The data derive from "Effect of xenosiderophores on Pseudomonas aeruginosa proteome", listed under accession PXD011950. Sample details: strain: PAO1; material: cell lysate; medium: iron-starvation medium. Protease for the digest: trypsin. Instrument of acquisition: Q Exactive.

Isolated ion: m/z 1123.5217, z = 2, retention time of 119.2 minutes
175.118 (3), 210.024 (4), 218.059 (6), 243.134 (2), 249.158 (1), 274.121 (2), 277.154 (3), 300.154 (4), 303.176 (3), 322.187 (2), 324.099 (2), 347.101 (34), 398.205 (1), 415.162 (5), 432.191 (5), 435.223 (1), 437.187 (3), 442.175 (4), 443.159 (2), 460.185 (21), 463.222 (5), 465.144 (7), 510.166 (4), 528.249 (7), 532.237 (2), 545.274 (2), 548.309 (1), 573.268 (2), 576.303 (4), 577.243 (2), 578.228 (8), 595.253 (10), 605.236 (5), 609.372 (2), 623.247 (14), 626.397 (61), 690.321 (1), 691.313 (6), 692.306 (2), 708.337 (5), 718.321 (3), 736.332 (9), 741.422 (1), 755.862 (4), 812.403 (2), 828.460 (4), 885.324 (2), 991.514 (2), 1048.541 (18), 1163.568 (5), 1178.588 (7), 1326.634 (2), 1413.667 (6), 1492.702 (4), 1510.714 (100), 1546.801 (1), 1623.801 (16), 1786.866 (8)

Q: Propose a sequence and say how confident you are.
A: C[Carbamidomethyl]GELYLPSYDGYSDPLLQR
Confidence in the match: confident

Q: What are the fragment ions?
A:
1510.714 → y13
626.397 → y5
347.101 → b3
460.185 → b4
1048.541 → y9
1623.801 → y14
623.247 → b5
595.253 → a5
736.332 → b6
1786.866 → y15
1413.667 → y12
218.059 → b2
1163.568 → y10
605.236 → b5-H2O
708.337 → a6
432.191 → a4
755.862 → y13^2
300.154 → internal GEL
828.460 → y7
442.175 → b4-H2O
1492.702 → y13-H2O
175.118 → y1
277.154 → internal LY
718.321 → b6-H2O
303.176 → y2
1326.634 → y11
243.134 → internal EL
812.403 → y14^2
991.514 → y8
609.372 → y5-NH3
741.422 → y6
249.158 → internal LY-CO

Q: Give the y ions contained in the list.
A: y1, y2, y5, y6, y7, y8, y9, y10, y11, y12, y13, y14 and y15.